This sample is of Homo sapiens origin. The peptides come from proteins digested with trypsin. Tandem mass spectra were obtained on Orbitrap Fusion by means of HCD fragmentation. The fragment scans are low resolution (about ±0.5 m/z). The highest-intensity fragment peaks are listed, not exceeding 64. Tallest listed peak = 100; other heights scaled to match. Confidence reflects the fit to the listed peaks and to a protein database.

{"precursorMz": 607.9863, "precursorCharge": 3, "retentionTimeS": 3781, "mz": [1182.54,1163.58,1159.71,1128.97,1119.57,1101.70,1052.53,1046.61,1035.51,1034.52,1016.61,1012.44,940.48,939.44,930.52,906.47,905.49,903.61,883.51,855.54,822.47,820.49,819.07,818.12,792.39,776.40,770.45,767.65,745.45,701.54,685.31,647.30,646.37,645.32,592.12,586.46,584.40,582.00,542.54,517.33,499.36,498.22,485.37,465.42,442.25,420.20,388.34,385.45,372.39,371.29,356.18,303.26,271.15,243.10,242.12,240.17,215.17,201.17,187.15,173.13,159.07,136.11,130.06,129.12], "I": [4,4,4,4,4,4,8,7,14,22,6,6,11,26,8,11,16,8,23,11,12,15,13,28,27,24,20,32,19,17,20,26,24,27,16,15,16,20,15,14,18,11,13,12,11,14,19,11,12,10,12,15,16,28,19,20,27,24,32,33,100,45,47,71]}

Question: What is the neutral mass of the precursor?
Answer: 1820.937 Da, which is the difference m/z − 1.00728 multiplied by 3.

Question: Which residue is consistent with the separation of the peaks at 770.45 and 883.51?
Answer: Gap of 113.06 observed, consistent with residue mass 113.08 for leucine or isoleucine (L/I).

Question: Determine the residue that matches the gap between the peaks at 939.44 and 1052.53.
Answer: The gap equals 113.09 and corresponds to leucine or isoleucine (L/I), which has a residue mass of 113.08.

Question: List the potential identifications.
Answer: SRIQVWLYEQVNMR
Assignment confidence: firm

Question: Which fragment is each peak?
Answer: 136.11 -> imm Y, 159.07 -> imm W, 243.10 -> b4 2+, 420.20 -> y3, 442.25 -> b7 2+, 485.37 -> b4, 584.40 -> b5, 647.30 -> y5, 770.45 -> b6, 776.40 -> y6, 883.51 -> b7, 939.44 -> y7, 940.48 -> y7 M+1, 1034.52 -> y8-H2O, 1035.51 -> y8-H2O M+1, 1046.61 -> b8, 1052.53 -> y8

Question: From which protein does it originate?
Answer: Small nuclear ribonucleoprotein E (SNRPE, P62304), residues 29 to 42.

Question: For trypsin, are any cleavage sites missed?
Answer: The chain stayed uncut after R2, which makes 1.

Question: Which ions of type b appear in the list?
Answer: b4, b5, b6, b7 and b8.